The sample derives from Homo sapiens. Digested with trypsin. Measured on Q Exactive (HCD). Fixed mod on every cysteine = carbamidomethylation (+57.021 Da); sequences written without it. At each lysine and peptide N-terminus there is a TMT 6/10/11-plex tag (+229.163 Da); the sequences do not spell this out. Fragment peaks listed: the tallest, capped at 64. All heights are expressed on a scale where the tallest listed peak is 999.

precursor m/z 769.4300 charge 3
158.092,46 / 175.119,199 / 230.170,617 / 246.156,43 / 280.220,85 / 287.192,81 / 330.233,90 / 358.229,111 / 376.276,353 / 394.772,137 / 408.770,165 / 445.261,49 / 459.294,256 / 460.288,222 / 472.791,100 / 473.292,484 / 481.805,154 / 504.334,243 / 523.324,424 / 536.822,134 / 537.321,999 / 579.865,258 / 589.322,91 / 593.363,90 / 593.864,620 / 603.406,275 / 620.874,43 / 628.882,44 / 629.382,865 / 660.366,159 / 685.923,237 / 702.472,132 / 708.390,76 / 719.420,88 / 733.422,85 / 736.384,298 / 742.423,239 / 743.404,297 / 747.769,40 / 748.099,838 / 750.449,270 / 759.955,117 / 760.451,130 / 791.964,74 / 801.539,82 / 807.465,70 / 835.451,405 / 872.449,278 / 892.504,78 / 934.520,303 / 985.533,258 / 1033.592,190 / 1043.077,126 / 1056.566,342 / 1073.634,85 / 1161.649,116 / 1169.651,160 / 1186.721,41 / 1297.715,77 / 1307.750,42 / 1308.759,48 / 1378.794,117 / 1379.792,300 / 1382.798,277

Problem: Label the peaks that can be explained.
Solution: 537.321: b5²⁺; 629.382: b7²⁺; 748.099: precursor-CH4SO³⁺; 593.864: b6²⁺; 230.170: whole tag; 473.292: b4²⁺; 1056.566: y10-CH4SO; 743.404: y7-CH4SO; 872.449: y8-CH4SO; 750.449: b9²⁺; 985.533: y9-CH4SO; 685.923: b8²⁺; 460.288: y4; 175.119: y1; 408.770: b3²⁺; 1169.651: y11-CH4SO; 660.366: y6; 1073.634: b5; 1297.715: y12-CH4SO; 158.092: y1-NH3; 246.156: y2; 620.874: b7-NH3²⁺; 1186.721: b6

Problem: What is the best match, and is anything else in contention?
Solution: KTQEQLALEM(ox)AELTAR
P(correct): 0.99
Looks chimeric with: GASGSFVVVQK, charge 2, m/z 768.96; its peaks: 358.229: b2; 376.276: y1; 445.261: b3; 504.334: y2; 603.406: y3; 702.472: y4; 736.384: b6; 801.539: y5; 835.451: b7; 934.520: b8; 1033.592: b9; 1161.649: b10